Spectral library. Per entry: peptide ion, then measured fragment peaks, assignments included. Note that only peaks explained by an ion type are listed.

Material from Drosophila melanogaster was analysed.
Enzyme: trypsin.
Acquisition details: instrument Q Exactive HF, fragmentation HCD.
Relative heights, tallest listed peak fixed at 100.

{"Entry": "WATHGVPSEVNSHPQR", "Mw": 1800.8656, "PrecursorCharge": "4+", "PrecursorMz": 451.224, "mz": [129.102,157.098,159.092,175.120,195.089,217.082,239.115,304.154,312.665,314.135,383.206,384.194,400.231,413.205,419.218,483.744,527.259,537.297,553.256,575.785,607.298,624.324,652.326,738.365,837.436,966.483,1053.503], "intensity": [9,8,38,18,6,12,8,22,8,10,6,22,100,9,15,16,35,15,14,42,18,42,18,68,23,11,26], "ion": ["internal GV-CO","internal GV","imm(W)","y1","internal HG","internal SE","internal TH","y5-NH3^2","y5^2","internal PSE","y3-NH3","y10^3","y3","internal VPSE","y7^2","y8^2","y9^2","y4","b5","y10^2","y5-NH3","y5","b6","y6","y7","y8","y9"]}
Estimated confidence: confident

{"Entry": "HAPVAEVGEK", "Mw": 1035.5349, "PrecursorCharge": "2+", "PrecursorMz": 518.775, "mz": [110.072,129.102,147.113,181.108,209.104,333.178,397.210,432.247,632.331,828.451,899.478], "intensity": [38,14,12,55,100,11,13,13,11,79,9], "ion": ["imm(H)","y1-H2O","y1","a2","b2","y3","internal PVAE","y4","y6","y8","y9"]}
Estimated confidence: confident